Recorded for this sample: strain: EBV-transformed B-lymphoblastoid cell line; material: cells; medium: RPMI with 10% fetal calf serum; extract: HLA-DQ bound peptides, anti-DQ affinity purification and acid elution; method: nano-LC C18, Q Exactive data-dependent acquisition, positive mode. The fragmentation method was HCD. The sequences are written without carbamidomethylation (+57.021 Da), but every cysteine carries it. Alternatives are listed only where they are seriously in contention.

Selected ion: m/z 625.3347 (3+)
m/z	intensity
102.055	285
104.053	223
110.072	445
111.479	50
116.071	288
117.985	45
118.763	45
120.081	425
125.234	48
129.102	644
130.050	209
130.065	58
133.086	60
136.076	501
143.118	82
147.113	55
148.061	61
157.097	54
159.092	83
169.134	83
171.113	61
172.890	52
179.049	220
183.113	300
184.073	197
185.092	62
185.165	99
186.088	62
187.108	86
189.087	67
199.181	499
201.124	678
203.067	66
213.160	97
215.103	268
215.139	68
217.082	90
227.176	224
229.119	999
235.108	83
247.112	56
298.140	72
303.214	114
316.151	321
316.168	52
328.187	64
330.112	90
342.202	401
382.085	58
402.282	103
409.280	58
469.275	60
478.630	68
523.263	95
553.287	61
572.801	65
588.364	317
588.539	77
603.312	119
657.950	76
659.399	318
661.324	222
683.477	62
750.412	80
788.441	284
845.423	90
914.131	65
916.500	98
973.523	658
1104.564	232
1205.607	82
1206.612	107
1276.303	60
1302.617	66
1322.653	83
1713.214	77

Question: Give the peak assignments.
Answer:
y1: 147.113
y2: 303.214
y3: 402.282
y4: 588.364
y5: 659.399
y6: 788.441
y7: 916.500
y8: 973.523
y9: 1104.564
y10: 1205.607
y10^2: 603.312
b2: 229.119
b3: 342.202
y1-H2O: 129.102
y11-H2O: 1302.617
a2: 201.124
VDT-H2O internal: 298.140
VDT internal: 316.151
IVD internal: 328.187
imm. E: 102.055
imm. M: 104.053
imm. W: 159.092
y10 iso1: 1206.612

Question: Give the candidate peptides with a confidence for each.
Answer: LDLIVDTMGQEAWVRK 99%